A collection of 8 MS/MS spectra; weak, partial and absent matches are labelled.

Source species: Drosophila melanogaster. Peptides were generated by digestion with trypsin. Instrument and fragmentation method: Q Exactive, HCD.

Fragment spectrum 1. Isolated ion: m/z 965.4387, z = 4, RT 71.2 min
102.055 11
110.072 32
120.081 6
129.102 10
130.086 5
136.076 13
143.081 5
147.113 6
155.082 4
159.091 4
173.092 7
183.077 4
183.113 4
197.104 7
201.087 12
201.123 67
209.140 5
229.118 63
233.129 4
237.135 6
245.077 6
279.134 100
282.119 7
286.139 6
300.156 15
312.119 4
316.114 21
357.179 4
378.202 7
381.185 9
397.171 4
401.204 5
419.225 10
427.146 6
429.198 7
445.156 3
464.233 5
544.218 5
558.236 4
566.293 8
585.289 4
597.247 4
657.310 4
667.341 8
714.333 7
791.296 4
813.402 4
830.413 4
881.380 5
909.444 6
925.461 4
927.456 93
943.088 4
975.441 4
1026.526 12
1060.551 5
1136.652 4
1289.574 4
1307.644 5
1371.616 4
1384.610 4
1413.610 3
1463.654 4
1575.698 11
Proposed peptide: VGLDGSSPSNPHPQQHLMSSSTGSNVQSAGGTDGGGASHR
How sure: low
What each peak is:
102.055 11 unassigned
110.072 32 H immonium
120.081 6 unassigned
129.102 10 a2
130.086 5 unassigned
136.076 13 unassigned
143.081 5 unassigned
147.113 6 unassigned
155.082 4 unassigned
159.091 4 unassigned
173.092 7 unassigned
183.077 4 unassigned
183.113 4 unassigned
197.104 7 unassigned
201.087 12 unassigned
201.123 67 unassigned
209.140 5 unassigned
229.118 63 unassigned
233.129 4 unassigned
237.135 6 unassigned
245.077 6 unassigned
279.134 100 unassigned
282.119 7 unassigned
286.139 6 unassigned
300.156 15 unassigned
312.119 4 unassigned
316.114 21 unassigned
357.179 4 unassigned
378.202 7 unassigned
381.185 9 unassigned
397.171 4 unassigned
401.204 5 unassigned
419.225 10 unassigned
427.146 6 unassigned
429.198 7 y9++
445.156 3 unassigned
464.233 5 unassigned
544.218 5 unassigned
558.236 4 unassigned
566.293 8 unassigned
585.289 4 unassigned
597.247 4 unassigned
657.310 4 b19+++
667.341 8 unassigned
714.333 7 unassigned
791.296 4 unassigned
813.402 4 unassigned
830.413 4 unassigned
881.380 5 unassigned
909.444 6 unassigned
925.461 4 unassigned
927.456 93 unassigned
943.088 4 unassigned
975.441 4 unassigned
1026.526 12 unassigned
1060.551 5 unassigned
1136.652 4 unassigned
1289.574 4 unassigned
1307.644 5 unassigned
1371.616 4 unassigned
1384.610 4 unassigned
1413.610 3 unassigned
1463.654 4 unassigned
1575.698 11 unassigned

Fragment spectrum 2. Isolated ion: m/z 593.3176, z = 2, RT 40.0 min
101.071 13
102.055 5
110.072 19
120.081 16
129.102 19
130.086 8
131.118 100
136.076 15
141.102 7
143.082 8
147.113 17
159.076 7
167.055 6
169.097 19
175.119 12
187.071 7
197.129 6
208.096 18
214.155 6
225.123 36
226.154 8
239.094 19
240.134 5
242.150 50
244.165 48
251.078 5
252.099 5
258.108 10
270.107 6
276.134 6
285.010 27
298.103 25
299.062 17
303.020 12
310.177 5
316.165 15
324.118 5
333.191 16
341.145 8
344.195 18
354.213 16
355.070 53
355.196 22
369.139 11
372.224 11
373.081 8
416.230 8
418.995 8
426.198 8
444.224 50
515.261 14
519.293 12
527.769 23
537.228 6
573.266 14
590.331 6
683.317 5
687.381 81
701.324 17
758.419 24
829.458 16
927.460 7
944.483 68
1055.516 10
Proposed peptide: LQN[Deamidated]AAPAFQPK
How sure: high
Calculated mass: 1184.6190 Da
Backbone bonds with an ion: 9 of 10
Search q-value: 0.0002
Species: Drosophila melanogaster
What each peak is:
101.071 13 Q immonium
102.055 5 unassigned
110.072 19 unassigned
120.081 16 F immonium
129.102 19 y1-H2O
130.086 8 y1-NH3
131.118 100 unassigned
136.076 15 unassigned
141.102 7 unassigned
143.082 8 unassigned
147.113 17 y1
159.076 7 unassigned
167.055 6 unassigned
169.097 19 unassigned
175.119 12 unassigned
187.071 7 unassigned
197.129 6 unassigned
208.096 18 unassigned
214.155 6 a2
225.123 36 b2-NH3
226.154 8 y2-H2O
239.094 19 unassigned
240.134 5 AAP internal
242.150 50 b2
244.165 48 y2
251.078 5 unassigned
252.099 5 unassigned
258.108 10 N[Deamidated]AA internal
270.107 6 unassigned
276.134 6 unassigned
285.010 27 unassigned
298.103 25 unassigned
299.062 17 unassigned
303.020 12 unassigned
310.177 5 unassigned
316.165 15 PAF internal
324.118 5 unassigned
333.191 16 unassigned
341.145 8 unassigned
344.195 18 y6++
354.213 16 y3-H2O
355.070 53 unassigned
355.196 22 y3-NH3
369.139 11 unassigned
372.224 11 y3
373.081 8 unassigned
416.230 8 unassigned
418.995 8 unassigned
426.198 8 unassigned
444.224 50 PAFQ internal
515.261 14 unassigned
519.293 12 y4
527.769 23 unassigned
537.228 6 unassigned
573.266 14 unassigned
590.331 6 y5
683.317 5 unassigned
687.381 81 y6
701.324 17 unassigned
758.419 24 y7
829.458 16 y8
927.460 7 y9-NH3
944.483 68 y9
1055.516 10 y10-NH3

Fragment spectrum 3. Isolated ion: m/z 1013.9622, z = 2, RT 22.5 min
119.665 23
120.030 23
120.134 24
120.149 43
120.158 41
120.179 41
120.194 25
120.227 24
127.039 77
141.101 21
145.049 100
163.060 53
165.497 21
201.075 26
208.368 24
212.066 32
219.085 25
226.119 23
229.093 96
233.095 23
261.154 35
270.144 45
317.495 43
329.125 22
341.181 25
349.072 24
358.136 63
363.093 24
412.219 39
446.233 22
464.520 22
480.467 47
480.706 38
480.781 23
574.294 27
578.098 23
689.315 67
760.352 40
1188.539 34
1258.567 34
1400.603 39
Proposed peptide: NNEPATAAAGQNQAN[Deamidated]QNANK
How sure: fairly high
Calculated mass: 2025.9100 Da
Backbone bonds with an ion: 8 of 19
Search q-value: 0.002
What each peak is:
119.665 23 unassigned
120.030 23 unassigned
120.134 24 unassigned
120.149 43 unassigned
120.158 41 unassigned
120.179 41 unassigned
120.194 25 unassigned
120.227 24 unassigned
127.039 77 unassigned
141.101 21 unassigned
145.049 100 unassigned
163.060 53 unassigned
165.497 21 unassigned
201.075 26 unassigned
208.368 24 unassigned
212.066 32 b2-NH3
219.085 25 unassigned
226.119 23 unassigned
229.093 96 b2
233.095 23 unassigned
261.154 35 y2
270.144 45 PAT internal
317.495 43 unassigned
329.125 22 unassigned
341.181 25 PATA internal
349.072 24 unassigned
358.136 63 b3
363.093 24 unassigned
412.219 39 PATAA internal
446.233 22 y4
464.520 22 unassigned
480.467 47 unassigned
480.706 38 unassigned
480.781 23 unassigned
574.294 27 y5
578.098 23 unassigned
689.315 67 y6
760.352 40 y7
1188.539 34 unassigned
1258.567 34 y12
1400.603 39 unassigned

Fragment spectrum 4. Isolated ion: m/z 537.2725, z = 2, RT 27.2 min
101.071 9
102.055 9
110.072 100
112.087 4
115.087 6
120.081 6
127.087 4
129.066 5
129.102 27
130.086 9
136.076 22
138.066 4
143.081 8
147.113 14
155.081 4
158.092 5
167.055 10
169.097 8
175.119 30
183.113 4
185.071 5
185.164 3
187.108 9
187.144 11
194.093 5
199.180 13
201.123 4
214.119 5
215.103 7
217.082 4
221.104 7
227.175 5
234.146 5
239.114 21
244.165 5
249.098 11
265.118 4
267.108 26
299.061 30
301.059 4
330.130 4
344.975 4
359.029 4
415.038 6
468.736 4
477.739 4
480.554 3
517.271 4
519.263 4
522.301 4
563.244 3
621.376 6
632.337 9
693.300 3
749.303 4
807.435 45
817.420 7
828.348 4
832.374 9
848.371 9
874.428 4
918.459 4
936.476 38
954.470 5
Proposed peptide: HEGEVAYIR
How sure: high
Calculated mass: 1072.5302 Da
Backbone bonds with an ion: 5 of 8
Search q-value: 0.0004
Species: Drosophila melanogaster
What each peak is:
101.071 9 unassigned
102.055 9 E immonium
110.072 100 H immonium
112.087 4 R-NH3 immonium
115.087 6 unassigned
120.081 6 unassigned
127.087 4 unassigned
129.066 5 unassigned
129.102 27 unassigned
130.086 9 unassigned
136.076 22 Y immonium
138.066 4 unassigned
143.081 8 unassigned
147.113 14 unassigned
155.081 4 unassigned
158.092 5 y1-NH3
167.055 10 unassigned
169.097 8 unassigned
175.119 30 y1
183.113 4 unassigned
185.071 5 unassigned
185.164 3 unassigned
187.108 9 unassigned
187.144 11 unassigned
194.093 5 unassigned
199.180 13 unassigned
201.123 4 unassigned
214.119 5 unassigned
215.103 7 unassigned
217.082 4 unassigned
221.104 7 unassigned
227.175 5 unassigned
234.146 5 unassigned
239.114 21 a2
244.165 5 unassigned
249.098 11 b2-H2O
265.118 4 unassigned
267.108 26 b2
299.061 30 unassigned
301.059 4 unassigned
330.130 4 unassigned
344.975 4 unassigned
359.029 4 unassigned
415.038 6 unassigned
468.736 4 unassigned
477.739 4 unassigned
480.554 3 unassigned
517.271 4 unassigned
519.263 4 unassigned
522.301 4 y4
563.244 3 unassigned
621.376 6 y5
632.337 9 unassigned
693.300 3 unassigned
749.303 4 unassigned
807.435 45 y7
817.420 7 unassigned
828.348 4 unassigned
832.374 9 unassigned
848.371 9 unassigned
874.428 4 unassigned
918.459 4 y8-H2O
936.476 38 y8
954.470 5 unassigned

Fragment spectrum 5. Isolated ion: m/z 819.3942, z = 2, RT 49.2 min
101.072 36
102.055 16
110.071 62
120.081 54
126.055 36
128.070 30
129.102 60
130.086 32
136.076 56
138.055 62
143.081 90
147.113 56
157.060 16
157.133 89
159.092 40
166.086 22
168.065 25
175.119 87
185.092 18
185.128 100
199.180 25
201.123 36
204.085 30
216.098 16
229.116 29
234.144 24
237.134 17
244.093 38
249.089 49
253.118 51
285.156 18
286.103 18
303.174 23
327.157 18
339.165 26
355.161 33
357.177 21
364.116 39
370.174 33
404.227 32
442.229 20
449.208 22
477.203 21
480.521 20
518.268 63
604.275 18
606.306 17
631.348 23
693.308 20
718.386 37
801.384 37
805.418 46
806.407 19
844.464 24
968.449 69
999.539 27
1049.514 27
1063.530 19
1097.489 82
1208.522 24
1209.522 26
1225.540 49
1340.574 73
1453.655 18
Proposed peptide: ALLDQEM[Dioxidation]SSINTQR
How sure: fairly high
Calculated mass: 1636.7726 Da
Backbone bonds with an ion: 12 of 13
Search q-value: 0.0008
Species: Drosophila melanogaster
What each peak is:
101.072 36 Q immonium
102.055 16 E immonium
110.071 62 unassigned
120.081 54 unassigned
126.055 36 unassigned
128.070 30 unassigned
129.102 60 unassigned
130.086 32 unassigned
136.076 56 unassigned
138.055 62 unassigned
143.081 90 unassigned
147.113 56 unassigned
157.060 16 unassigned
157.133 89 a2
159.092 40 unassigned
166.086 22 unassigned
168.065 25 unassigned
175.119 87 y1
185.092 18 unassigned
185.128 100 b2
199.180 25 unassigned
201.123 36 unassigned
204.085 30 unassigned
216.098 16 unassigned
229.116 29 unassigned
234.144 24 unassigned
237.134 17 unassigned
244.093 38 unassigned
249.089 49 unassigned
253.118 51 unassigned
285.156 18 unassigned
286.103 18 unassigned
303.174 23 y2
327.157 18 unassigned
339.165 26 unassigned
355.161 33 unassigned
357.177 21 LDQ internal
364.116 39 unassigned
370.174 33 unassigned
404.227 32 y3
442.229 20 unassigned
449.208 22 unassigned
477.203 21 unassigned
480.521 20 unassigned
518.268 63 y4
604.275 18 y10-H2O++
606.306 17 unassigned
631.348 23 y5
693.308 20 unassigned
718.386 37 y6
801.384 37 unassigned
805.418 46 y7
806.407 19 unassigned
844.464 24 unassigned
968.449 69 y8
999.539 27 unassigned
1049.514 27 unassigned
1063.530 19 unassigned
1097.489 82 y9
1208.522 24 y10-NH3
1209.522 26 y10-NH3 isotope
1225.540 49 y10
1340.574 73 y11
1453.655 18 y12

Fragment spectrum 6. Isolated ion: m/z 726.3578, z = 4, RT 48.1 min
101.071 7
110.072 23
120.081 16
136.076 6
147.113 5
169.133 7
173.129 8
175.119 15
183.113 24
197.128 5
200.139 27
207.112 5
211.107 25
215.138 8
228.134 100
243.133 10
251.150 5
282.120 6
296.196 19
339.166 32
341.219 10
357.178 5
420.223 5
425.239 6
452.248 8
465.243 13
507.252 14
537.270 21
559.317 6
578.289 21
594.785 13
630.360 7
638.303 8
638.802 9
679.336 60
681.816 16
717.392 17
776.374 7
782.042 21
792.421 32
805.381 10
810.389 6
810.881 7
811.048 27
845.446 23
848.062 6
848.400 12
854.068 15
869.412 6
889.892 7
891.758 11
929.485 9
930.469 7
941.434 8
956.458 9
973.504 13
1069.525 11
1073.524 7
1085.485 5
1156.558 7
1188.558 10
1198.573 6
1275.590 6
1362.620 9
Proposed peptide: LNIESPGRPTTDSGISSN[Deamidated]GSHLTASASSR with an M+2 precursor
How sure: fairly high
Calculated mass: 2899.3908 Da
Backbone bonds with an ion: 16 of 28
Species: Drosophila melanogaster
What each peak is:
101.071 7 unassigned
110.072 23 H immonium
120.081 16 unassigned
136.076 6 unassigned
147.113 5 unassigned
169.133 7 unassigned
173.129 8 unassigned
175.119 15 y1
183.113 24 unassigned
197.128 5 LT-H2O internal
200.139 27 a2
207.112 5 unassigned
211.107 25 b2-NH3
215.138 8 LT internal
228.134 100 b2
243.133 10 IE internal
251.150 5 HL internal
282.120 6 GSH internal
296.196 19 unassigned
339.166 32 NIE-H2O internal
341.219 10 b3
357.178 5 NIE internal
420.223 5 y4
425.239 6 unassigned
452.248 8 b4-H2O
465.243 13 y9++
507.252 14 y5
537.270 21 y11++
559.317 6 unassigned
578.289 21 y6
594.785 13 y12++
630.360 7 unassigned
638.303 8 y13++
638.802 9 y13++ isotope
679.336 60 y7
681.816 16 y14++
717.392 17 unassigned
776.374 7 unassigned
782.042 21 y24+++
792.421 32 y8
805.381 10 unassigned
810.389 6 y17++
810.881 7 unassigned
811.048 27 y25+++
845.446 23 unassigned
848.062 6 unassigned
848.400 12 unassigned
854.068 15 y26+++
869.412 6 unassigned
889.892 7 unassigned
891.758 11 y27+++
929.485 9 y9
930.469 7 unassigned
941.434 8 unassigned
956.458 9 unassigned
973.504 13 unassigned
1069.525 11 unassigned
1073.524 7 y11
1085.485 5 unassigned
1156.558 7 unassigned
1188.558 10 y12
1198.573 6 unassigned
1275.590 6 y13
1362.620 9 y14

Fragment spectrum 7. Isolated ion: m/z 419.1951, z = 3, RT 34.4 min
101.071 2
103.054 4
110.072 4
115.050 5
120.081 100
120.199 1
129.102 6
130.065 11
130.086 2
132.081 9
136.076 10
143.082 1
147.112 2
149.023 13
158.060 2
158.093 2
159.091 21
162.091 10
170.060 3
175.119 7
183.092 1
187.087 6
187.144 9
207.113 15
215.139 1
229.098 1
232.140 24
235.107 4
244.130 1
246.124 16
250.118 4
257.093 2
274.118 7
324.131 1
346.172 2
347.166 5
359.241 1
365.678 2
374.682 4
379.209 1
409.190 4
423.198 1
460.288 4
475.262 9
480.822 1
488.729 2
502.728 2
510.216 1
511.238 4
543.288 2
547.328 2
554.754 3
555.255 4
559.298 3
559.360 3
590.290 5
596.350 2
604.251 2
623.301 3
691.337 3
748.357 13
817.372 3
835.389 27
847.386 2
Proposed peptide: FSWSGTDKDGR
How sure: high
Calculated mass: 1254.5629 Da
Backbone bonds with an ion: 10 of 10
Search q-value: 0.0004
Species: Drosophila melanogaster
What each peak is:
101.071 2 unassigned
103.054 4 unassigned
110.072 4 unassigned
115.050 5 unassigned
120.081 100 F immonium
120.199 1 unassigned
129.102 6 unassigned
130.065 11 unassigned
130.086 2 unassigned
132.081 9 unassigned
136.076 10 unassigned
143.082 1 unassigned
147.112 2 unassigned
149.023 13 unassigned
158.060 2 unassigned
158.093 2 y1-NH3
159.091 21 W immonium
162.091 10 unassigned
170.060 3 unassigned
175.119 7 y1
183.092 1 unassigned
187.087 6 unassigned
187.144 9 unassigned
207.113 15 a2
215.139 1 unassigned
229.098 1 unassigned
232.140 24 y2
235.107 4 b2
244.130 1 DK internal
246.124 16 SW-CO internal
250.118 4 unassigned
257.093 2 unassigned
274.118 7 SW internal
324.131 1 unassigned
346.172 2 y6++
347.166 5 y3
359.241 1 unassigned
365.678 2 y7-H2O++
374.682 4 y7++
379.209 1 unassigned
409.190 4 y8-H2O++
423.198 1 unassigned
460.288 4 unassigned
475.262 9 y4
480.822 1 unassigned
488.729 2 unassigned
502.728 2 y9-NH3++
510.216 1 unassigned
511.238 4 y9++
543.288 2 unassigned
547.328 2 unassigned
554.754 3 y10++
555.255 4 unassigned
559.298 3 unassigned
559.360 3 unassigned
590.290 5 y5
596.350 2 unassigned
604.251 2 unassigned
623.301 3 unassigned
691.337 3 y6
748.357 13 y7
817.372 3 y8-H2O
835.389 27 y8
847.386 2 unassigned

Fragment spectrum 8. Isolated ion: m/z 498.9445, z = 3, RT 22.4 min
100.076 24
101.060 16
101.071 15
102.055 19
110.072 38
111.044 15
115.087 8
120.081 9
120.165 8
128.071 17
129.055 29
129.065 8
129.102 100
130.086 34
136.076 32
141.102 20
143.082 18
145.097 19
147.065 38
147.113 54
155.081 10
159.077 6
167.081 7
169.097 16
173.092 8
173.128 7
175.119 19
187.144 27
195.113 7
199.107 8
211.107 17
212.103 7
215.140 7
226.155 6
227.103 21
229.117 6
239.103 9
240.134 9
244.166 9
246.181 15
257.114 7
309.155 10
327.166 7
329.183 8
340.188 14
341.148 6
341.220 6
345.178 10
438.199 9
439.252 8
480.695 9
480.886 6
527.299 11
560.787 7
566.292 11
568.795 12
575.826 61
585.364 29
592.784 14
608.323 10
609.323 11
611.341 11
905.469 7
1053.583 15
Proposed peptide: unidentified